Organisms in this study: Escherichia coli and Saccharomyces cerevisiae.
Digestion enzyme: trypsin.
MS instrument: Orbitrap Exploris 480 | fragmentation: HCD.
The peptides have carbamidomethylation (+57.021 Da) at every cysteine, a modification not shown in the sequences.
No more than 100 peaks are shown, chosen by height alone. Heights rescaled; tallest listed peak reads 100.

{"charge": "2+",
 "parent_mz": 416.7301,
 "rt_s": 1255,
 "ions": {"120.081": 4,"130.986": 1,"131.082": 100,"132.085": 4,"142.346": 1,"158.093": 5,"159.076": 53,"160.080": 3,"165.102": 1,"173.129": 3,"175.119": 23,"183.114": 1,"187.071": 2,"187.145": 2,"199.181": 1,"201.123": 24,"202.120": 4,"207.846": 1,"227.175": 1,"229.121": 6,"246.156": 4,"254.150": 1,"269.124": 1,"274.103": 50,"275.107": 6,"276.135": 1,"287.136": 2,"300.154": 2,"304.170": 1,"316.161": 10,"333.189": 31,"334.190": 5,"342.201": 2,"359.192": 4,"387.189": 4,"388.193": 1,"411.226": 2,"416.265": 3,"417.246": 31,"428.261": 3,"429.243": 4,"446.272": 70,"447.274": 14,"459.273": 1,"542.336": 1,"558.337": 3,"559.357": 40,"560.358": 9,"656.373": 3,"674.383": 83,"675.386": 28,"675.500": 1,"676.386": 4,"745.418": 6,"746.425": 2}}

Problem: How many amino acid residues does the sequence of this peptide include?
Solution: The peptide is 8 residues long.

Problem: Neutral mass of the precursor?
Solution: A neutral mass of 831.446 Da follows from (m/z − 1.00728) × 2.

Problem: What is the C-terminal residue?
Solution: R, arginine.

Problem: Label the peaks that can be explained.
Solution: a2 at 131.082, y6 at 674.383, y4 at 446.272, b2 at 159.076, b3 at 274.103, y5 at 559.357, y3 at 333.189, y6 isotope at 675.386, int. IS at 201.123, y1 at 175.119, y4 isotope at 447.274, y3-NH3 at 316.161, y5 isotope at 560.358, int. DI at 229.121, y7 at 745.418, b3 isotope at 275.107, y3 isotope at 334.190, y1-NH3 at 158.093, a2 isotope at 132.085, a4 at 359.192, y4-NH3 at 429.243, b4 at 387.189, y2 at 246.156, y6 2nd isotope at 676.386, b2 isotope at 160.080, int. IS-CO at 173.129, y4-H2O at 428.261, y6-H2O at 656.373, y7 isotope at 746.425, int. ADI at 300.154, int. AD at 187.071, int. DII at 342.201, int. II-CO at 199.181, int. II at 227.175, b4 isotope at 388.193, int. IS-H2O at 183.114

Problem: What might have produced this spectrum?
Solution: SADIISAR
Reliability: near certain, 99%
Not ruled out: none